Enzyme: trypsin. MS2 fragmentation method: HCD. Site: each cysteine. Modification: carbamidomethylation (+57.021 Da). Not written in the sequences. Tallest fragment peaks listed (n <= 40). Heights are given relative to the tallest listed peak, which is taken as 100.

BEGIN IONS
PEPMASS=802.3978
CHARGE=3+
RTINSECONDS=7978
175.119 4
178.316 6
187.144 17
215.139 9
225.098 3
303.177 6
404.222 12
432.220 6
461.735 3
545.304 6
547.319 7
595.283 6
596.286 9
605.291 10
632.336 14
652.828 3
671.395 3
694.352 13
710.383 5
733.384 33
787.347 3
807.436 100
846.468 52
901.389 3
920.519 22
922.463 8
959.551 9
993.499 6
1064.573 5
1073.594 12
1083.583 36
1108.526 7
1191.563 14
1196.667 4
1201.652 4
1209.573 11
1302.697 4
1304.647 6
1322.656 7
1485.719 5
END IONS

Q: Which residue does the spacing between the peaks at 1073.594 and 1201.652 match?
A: The spacing comes out at 128.058. That corresponds to glutamine (Q), residue mass 128.059.

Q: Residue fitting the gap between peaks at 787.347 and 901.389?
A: The residue mass of asparagine (N) is 114.043, which matches the gap of 114.042.

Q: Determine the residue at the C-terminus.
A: It is arginine (R).

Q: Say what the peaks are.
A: 175.119 (y1); 187.144 (a2); 215.139 (b2); 303.177 (y2); 432.220 (y3); 545.304 (y4); 632.336 (y5); 733.384 (y6); 787.347 (b7); 846.468 (y7); 901.389 (b8); 959.551 (y8); 1073.594 (y9); 1201.652 (y10); 1302.697 (y11)

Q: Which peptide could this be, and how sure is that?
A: TLNDDEVNTTTQNILTSLEQR [secure]
Apparently also in the isolation window: SHQLEVLDADTLYLPYATSLR/3 at m/z 802.42, with 225.098 (b2); 547.319 (y5); 595.283 (b5); 694.352 (b6); 710.383 (y6); 807.436 (b7); 920.519 (y8); 922.463 (b8); 993.499 (b9); 1083.583 (y9); 1108.526 (b10); 1196.667 (y10); 1209.573 (b11); 1322.656 (b12); 1485.719 (b13)